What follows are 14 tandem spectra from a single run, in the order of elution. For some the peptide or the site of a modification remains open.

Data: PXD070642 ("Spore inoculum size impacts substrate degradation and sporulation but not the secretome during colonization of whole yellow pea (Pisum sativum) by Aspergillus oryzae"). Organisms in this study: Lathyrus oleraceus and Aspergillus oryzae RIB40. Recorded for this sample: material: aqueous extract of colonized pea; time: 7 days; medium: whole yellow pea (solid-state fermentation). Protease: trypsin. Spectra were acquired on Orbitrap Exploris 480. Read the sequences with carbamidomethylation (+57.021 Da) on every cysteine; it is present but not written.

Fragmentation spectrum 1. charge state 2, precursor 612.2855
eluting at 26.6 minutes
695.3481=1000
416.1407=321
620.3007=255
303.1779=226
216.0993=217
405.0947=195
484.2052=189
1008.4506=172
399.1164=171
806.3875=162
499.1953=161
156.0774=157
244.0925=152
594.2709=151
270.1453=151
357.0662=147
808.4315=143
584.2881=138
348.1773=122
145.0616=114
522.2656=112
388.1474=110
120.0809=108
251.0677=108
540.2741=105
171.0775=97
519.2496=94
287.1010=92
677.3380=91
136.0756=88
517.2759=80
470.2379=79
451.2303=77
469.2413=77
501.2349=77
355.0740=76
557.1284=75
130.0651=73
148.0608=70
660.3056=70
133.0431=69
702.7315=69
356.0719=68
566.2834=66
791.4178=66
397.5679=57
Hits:
#1 GDNEIPQAATAH (0.90)
Precursor mass error: -1.1 ppm | Explained intensity: 38% | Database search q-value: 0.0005 | Measured neutral mass: 1222.556 Da | Termini: one end was not made by the enzyme
What each peak is: {"145.0616": "a2", "156.0774": "y1", "287.1010": "b3", "348.1773": "y7(2+)", "388.1474": "a4", "399.1164": "b4-NH3", "416.1407": "b4", "469.2413": "y9(2+)", "470.2379": "y5", "677.3380": "y7-H2O", "695.3481": "y7", "808.4315": "y8"}

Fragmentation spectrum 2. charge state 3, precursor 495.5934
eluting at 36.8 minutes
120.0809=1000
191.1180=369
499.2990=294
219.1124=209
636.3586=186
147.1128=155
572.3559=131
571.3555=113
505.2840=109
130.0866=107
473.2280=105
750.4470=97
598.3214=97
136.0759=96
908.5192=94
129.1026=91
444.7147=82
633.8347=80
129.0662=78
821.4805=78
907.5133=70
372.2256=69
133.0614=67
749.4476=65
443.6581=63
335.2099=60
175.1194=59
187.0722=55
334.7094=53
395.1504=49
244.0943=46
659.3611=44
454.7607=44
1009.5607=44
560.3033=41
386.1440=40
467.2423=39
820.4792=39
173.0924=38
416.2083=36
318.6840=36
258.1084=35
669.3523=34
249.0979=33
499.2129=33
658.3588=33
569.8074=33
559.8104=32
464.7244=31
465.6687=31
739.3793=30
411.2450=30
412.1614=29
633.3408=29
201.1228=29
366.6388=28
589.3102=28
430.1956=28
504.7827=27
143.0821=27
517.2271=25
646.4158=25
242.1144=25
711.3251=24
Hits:
#1 FAAGETSAIHPNIR with an M+1 precursor (0.99)
Explained intensity: 57% | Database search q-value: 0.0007 | Measured neutral mass: 1483.758 Da (M+1 peak)
What each peak is: {"120.0809": "imm(F)", "129.0662": "int AG", "143.0821": "int AA", "175.1194": "y1", "187.0722": "int GE", "191.1180": "a2", "219.1124": "b2", "258.1084": "int AGE", "318.6840": "y5(2+)", "499.2990": "y4", "504.7827": "y9(2+)", "505.2840": "y9(2+) isotope", "560.3033": "y10-H2O(2+)", "589.3102": "y11-NH3(2+)", "633.3408": "y12(2+)", "636.3586": "y5", "749.4476": "y6", "750.4470": "y6 isotope", "820.4792": "y7", "821.4805": "y7 isotope", "907.5133": "y8", "908.5192": "y8 isotope"}

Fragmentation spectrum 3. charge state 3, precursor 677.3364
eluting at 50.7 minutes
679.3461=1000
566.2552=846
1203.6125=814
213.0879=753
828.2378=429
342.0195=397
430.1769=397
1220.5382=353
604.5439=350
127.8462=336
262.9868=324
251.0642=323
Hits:
#1 HALDEIM(ox)PDINTLSQTSK with an M+1 precursor (0.60)
Measured neutral mass: 2028.987 Da (M+1 peak)
What each peak is: {"213.0879": "int PD", "566.2552": "b5", "679.3461": "b6", "1203.6125": "y11"}

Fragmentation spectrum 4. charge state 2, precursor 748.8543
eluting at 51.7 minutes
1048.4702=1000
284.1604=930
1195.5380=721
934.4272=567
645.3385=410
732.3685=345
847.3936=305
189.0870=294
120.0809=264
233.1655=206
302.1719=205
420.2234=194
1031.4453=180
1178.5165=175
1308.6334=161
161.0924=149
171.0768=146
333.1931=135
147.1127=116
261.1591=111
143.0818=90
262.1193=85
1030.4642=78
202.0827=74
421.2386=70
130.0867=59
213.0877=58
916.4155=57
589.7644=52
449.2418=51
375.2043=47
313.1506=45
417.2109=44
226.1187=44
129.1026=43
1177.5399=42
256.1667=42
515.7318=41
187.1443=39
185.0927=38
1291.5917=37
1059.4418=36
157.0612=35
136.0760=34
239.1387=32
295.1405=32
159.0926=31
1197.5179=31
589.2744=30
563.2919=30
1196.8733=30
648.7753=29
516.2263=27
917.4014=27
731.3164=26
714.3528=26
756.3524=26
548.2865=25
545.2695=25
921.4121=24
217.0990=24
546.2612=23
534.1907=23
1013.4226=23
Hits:
#1 STLFNSDSPQSWK (0.99)
Precursor mass error: -0.2 ppm | Explained intensity: 91% | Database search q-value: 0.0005 | Measured neutral mass: 1495.694 Da
What each peak is: {"120.0809": "imm(F)", "129.1026": "y1-H2O", "130.0867": "y1-NH3", "147.1127": "y1", "159.0926": "imm(W)", "161.0924": "a2", "171.0768": "b2-H2O", "185.0927": "int SP", "189.0870": "b2", "202.0827": "int NS", "226.1187": "int PQ", "233.1655": "int LF-CO", "261.1591": "int LF", "262.1193": "int FN", "284.1604": "b3-H2O", "295.1405": "int SPQ-H2O", "302.1719": "b3", "313.1506": "int SPQ", "333.1931": "y2", "375.2043": "int LFN", "420.2234": "y3", "449.2418": "b4", "515.7318": "y9-H2O(2+)", "516.2263": "y9-NH3(2+)", "545.2695": "b5-H2O", "546.2612": "b5-NH3", "548.2865": "y4", "563.2919": "b5", "589.2744": "y10-H2O(2+)", "589.7644": "y10-NH3(2+)", "645.3385": "y5", "714.3528": "y6-H2O", "732.3685": "y6", "847.3936": "y7", "916.4155": "y8-H2O", "917.4014": "y8-NH3", "934.4272": "y8", "1030.4642": "y9-H2O", "1031.4453": "y9-NH3", "1048.4702": "y9", "1177.5399": "y10-H2O", "1178.5165": "y10-NH3", "1195.5380": "y10", "1291.5917": "y11-NH3", "1308.6334": "y11"}

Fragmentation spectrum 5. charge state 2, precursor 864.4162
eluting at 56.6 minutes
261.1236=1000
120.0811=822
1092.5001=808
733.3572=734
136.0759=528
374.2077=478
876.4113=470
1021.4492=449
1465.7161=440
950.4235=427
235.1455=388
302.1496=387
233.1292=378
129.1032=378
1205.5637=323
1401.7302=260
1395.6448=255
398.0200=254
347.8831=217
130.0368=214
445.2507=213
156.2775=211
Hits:
#1 YVPYIAAAM(ox)LDQNDK (0.90)
Precursor mass error: -3.3 ppm | Explained intensity: 66% | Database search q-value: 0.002 | Measured neutral mass: 1726.818 Da
What each peak is: {"129.1032": "y1-H2O", "136.0759": "imm(Y)", "233.1292": "int PY-CO", "235.1455": "a2", "261.1236": "int PY", "374.2077": "int PYI", "733.3572": "y13(2+)", "950.4235": "y8", "1021.4492": "y9", "1092.5001": "y10", "1205.5637": "y11", "1465.7161": "y13"}

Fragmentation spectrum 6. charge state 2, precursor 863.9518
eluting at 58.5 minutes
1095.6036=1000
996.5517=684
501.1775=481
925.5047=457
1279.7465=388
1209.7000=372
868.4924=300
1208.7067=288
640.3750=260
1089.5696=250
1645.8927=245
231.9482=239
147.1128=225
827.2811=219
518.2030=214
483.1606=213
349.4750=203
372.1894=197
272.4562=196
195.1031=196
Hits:
#1 SGNGMAIVAGHIDALTAK with an M+1 precursor (0.90)
Explained intensity: 70% | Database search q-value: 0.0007 | Measured neutral mass: 1725.889 Da (M+1 peak)
What each peak is: {"147.1128": "y1", "501.1775": "b6-NH3", "518.2030": "b6", "640.3750": "y13(2+)", "868.4924": "y8", "925.5047": "y9", "996.5517": "y10", "1095.6036": "y11", "1208.7067": "y12", "1209.7000": "y12 isotope", "1279.7465": "y13"}

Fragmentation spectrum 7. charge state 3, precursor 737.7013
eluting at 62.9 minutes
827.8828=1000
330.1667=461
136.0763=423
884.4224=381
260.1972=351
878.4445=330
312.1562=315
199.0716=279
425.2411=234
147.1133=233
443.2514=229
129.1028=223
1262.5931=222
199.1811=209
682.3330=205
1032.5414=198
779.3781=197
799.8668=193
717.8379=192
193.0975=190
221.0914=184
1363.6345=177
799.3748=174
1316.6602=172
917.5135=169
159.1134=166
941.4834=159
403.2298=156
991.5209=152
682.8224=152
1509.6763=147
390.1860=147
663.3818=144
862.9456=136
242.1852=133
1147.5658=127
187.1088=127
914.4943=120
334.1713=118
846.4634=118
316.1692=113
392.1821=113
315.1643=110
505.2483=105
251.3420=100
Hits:
#1 ESLLIGYATDDDASIRDDLK with an M+1 precursor (0.99)
Explained intensity: 66% | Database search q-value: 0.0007 | Measured neutral mass: 2210.082 Da (M+1 peak)
What each peak is: {"129.1028": "y1-H2O", "136.0763": "imm(Y)", "147.1133": "y1", "193.0975": "int GY-CO", "199.0716": "b2-H2O", "221.0914": "int GY", "242.1852": "y2-H2O", "260.1972": "y2", "312.1562": "b3-H2O", "315.1643": "y5-NH3(2+)", "330.1667": "b3", "425.2411": "b4-H2O", "443.2514": "b4", "682.3330": "y12(2+)", "717.8379": "y13(2+)", "799.3748": "y14(2+)", "827.8828": "y15(2+)", "846.4634": "y7", "884.4224": "y16(2+)", "917.5135": "y8", "1032.5414": "y9", "1147.5658": "y10", "1262.5931": "y11", "1363.6345": "y12"}

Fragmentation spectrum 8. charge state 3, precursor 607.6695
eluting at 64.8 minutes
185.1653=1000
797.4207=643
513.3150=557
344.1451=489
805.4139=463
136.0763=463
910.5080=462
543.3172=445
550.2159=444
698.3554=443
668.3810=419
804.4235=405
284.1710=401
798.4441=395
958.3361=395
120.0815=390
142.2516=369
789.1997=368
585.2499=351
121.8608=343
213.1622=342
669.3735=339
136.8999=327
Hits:
#1 IVPNGTTNILEGVIDHK with an M+1 precursor (0.90)
Explained intensity: 36% | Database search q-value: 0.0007 | Measured neutral mass: 1819.987 Da (M+1 peak)
What each peak is: {"185.1653": "a2", "213.1622": "b2", "284.1710": "y2", "668.3810": "y6", "797.4207": "b8", "804.4235": "y15(2+)", "910.5080": "b9"}

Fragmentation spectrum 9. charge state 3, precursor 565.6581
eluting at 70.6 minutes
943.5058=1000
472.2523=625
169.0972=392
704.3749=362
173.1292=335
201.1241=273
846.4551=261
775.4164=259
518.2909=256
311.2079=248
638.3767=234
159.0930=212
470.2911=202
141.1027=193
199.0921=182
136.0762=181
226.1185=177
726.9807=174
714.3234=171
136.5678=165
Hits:
#1 TVVLGPAIPAAWAGGSVK with an M+1 precursor (0.90)
Explained intensity: 81% | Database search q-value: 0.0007 | Measured neutral mass: 1693.952 Da (M+1 peak)
What each peak is: {"141.1027": "int PA-CO", "159.0930": "imm(W)", "169.0972": "int PA", "173.1292": "a2", "201.1241": "b2", "226.1185": "int GPA", "470.2911": "b5", "472.2523": "y10(2+)", "518.2909": "y6", "638.3767": "b7", "704.3749": "y7", "775.4164": "y8", "846.4551": "y9", "943.5058": "y10"}

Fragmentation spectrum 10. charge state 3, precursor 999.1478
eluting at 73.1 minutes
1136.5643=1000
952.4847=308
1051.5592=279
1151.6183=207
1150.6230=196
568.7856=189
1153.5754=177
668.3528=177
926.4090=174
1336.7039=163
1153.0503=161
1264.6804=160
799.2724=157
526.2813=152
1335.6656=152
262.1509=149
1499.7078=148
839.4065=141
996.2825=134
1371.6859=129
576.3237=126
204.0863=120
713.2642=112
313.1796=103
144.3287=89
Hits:
#1 DGVRPVADAAVVNACESFPLSFDTDVSR with an M+1 precursor (0.90)
Explained intensity: 64% | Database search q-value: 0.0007 | Measured neutral mass: 2994.422 Da (M+1 peak)
What each peak is: {"262.1509": "y2", "526.2813": "b11(2+)", "568.7856": "y10(2+)", "668.3528": "b14(2+)", "926.4090": "y8", "952.4847": "b10", "1051.5592": "b11", "1136.5643": "y10", "1150.6230": "b12", "1151.6183": "b12 isotope", "1264.6804": "b13", "1499.7078": "y13"}

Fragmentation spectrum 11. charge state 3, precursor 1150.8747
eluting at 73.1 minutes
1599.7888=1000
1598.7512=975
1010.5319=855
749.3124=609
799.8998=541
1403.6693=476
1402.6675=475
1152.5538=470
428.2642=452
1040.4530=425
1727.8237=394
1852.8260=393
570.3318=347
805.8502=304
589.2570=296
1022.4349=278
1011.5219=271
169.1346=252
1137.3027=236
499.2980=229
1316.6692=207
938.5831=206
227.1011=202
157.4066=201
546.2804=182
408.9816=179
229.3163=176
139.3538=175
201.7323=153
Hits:
#1 LGHEAGIDSCPECAILEPVSSW(diox)PDLDAAPVGR (0.40)
Measured neutral mass: 3449.602 Da
What each peak is: {"428.2642": "y4", "499.2980": "y5", "570.3318": "y6", "749.3124": "b14(2+)", "799.8998": "y15(2+)", "805.8502": "b15(2+)", "1010.5319": "y10", "1022.4349": "b10-H2O", "1040.4530": "b10", "1402.6675": "y13", "1403.6693": "y13 isotope", "1727.8237": "y16", "1852.8260": "b17"}

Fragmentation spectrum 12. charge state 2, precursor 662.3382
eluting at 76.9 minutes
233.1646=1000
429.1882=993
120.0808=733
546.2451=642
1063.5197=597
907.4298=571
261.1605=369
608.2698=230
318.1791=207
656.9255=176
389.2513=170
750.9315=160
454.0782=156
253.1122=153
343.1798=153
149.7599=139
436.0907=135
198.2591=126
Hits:
#1 FIGVWLDQW(diox)K (0.35)
Measured neutral mass: 1322.662 Da
What each peak is: {"120.0808": "imm(F)", "233.1646": "a2", "261.1605": "b2", "318.1791": "b3", "608.2698": "y4", "907.4298": "y6", "1063.5197": "y8"}

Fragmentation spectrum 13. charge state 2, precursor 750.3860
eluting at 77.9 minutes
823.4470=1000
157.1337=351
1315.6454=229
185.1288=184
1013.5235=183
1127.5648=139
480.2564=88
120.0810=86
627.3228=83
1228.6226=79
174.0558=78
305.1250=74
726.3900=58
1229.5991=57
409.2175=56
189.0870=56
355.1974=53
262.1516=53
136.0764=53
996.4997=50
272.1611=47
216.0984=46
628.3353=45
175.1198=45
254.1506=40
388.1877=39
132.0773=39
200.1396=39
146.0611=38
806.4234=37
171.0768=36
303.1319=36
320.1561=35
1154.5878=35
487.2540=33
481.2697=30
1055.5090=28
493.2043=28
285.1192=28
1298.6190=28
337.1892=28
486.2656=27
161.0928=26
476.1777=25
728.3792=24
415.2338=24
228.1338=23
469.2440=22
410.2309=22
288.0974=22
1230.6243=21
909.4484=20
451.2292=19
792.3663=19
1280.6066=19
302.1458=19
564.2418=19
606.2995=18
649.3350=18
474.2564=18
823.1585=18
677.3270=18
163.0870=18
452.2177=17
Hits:
#1 AISTNW(kyn)PVFAFSR (0.90)
Precursor mass error: +0.4 ppm | Explained intensity: 79% | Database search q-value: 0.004 | Measured neutral mass: 1498.757 Da
What each peak is: {"120.0810": "imm(F)", "157.1337": "a2", "161.0928": "int ST-CO", "171.0768": "int ST-H2O", "175.1198": "y1", "185.1288": "b2", "189.0870": "int ST", "216.0984": "int TN", "254.1506": "b3-H2O", "262.1516": "y2", "272.1611": "b3", "285.1192": "int STN-H2O", "303.1319": "int STN", "305.1250": "int NW(kyn)", "355.1974": "b4-H2O", "409.2175": "y3", "415.2338": "int PVFA", "469.2440": "b5-H2O", "480.2564": "y4", "487.2540": "b5", "493.2043": "int STNW(kyn)", "606.2995": "y10-NH3(2+)", "627.3228": "y5", "649.3350": "a6", "677.3270": "b6", "726.3900": "y6", "806.4234": "y7-NH3", "823.4470": "y7", "996.4997": "y8-NH3", "1013.5235": "y8", "1127.5648": "y9", "1228.6226": "y10", "1298.6190": "y11-NH3", "1315.6454": "y11"}

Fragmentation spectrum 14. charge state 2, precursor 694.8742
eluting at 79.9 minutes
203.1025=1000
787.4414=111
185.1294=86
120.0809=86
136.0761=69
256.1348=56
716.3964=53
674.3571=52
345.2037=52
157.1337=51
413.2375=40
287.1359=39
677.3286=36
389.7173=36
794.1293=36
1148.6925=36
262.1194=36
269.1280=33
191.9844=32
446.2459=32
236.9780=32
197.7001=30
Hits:
#1 LAAW(kyn)LDLIASQPS (0.40)
Measured neutral mass: 1387.734 Da
What each peak is: {"157.1337": "a2", "185.1294": "b2", "203.1025": "y2", "262.1194": "int AW(kyn)", "269.1280": "int ASQ-H2O", "287.1359": "int ASQ", "446.2459": "b4", "674.3571": "b6", "787.4414": "b7"}